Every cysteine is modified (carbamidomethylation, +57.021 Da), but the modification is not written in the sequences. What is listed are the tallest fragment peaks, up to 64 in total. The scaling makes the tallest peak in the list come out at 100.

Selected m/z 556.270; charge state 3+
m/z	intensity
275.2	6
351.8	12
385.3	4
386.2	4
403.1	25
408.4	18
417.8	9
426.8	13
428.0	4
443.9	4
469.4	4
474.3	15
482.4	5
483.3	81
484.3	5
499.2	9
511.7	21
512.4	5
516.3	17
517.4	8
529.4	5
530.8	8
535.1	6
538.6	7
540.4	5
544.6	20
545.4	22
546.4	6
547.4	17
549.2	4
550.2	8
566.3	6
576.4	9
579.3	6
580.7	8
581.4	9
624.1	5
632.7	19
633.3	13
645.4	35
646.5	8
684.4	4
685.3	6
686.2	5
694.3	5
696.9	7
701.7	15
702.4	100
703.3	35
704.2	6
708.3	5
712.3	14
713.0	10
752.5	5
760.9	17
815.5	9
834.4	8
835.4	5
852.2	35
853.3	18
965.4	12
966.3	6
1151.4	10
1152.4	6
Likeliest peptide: DQSTFDSALGELQQK
Confidence in the match: firm
Alternative assignments: -
Mods: none; Elemental formula: C70H111N19O28; Theoretical neutral mass: 1665.7846 Da; Share of listed intensity explained: 73%; Protein match: G5 domain-containing protein (B2M23_10575, A0AAC9W3D7); Location: 75-89; Protein's organism: Eubacterium limosum
Marked peaks: y2 (275.2), y3 (403.1), y4 (516.3), y5 (645.4), y6 (702.4), y6++ (351.8), y7 (815.5), y7++ (408.4), y8++ (443.9), y10++ (544.6), y13++ (712.3), b5 (579.3), b6 (694.3), b8 (852.2), b8++ (426.8), b9 (965.4), b9++ (483.3), b10++ (511.7), b11 (1151.4), b11++ (576.4), b12++ (632.7), b13++ (696.9), b14++ (760.9), y4-NH3 (499.2), y6-H2O (684.4), y6-NH3 (685.3), b8-H2O++ (417.8), b9-H2O++ (474.3), y5 isotope (646.5), y6 isotope (703.3), b8 isotope (853.3), b9 isotope (966.3), b11 isotope (1152.4)

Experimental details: Taxon: Eubacterium limosum. Peptides were generated by digestion with trypsin. Recorded on Orbitrap Fusion. Expect fragment mass errors of up to 0.5 m/z.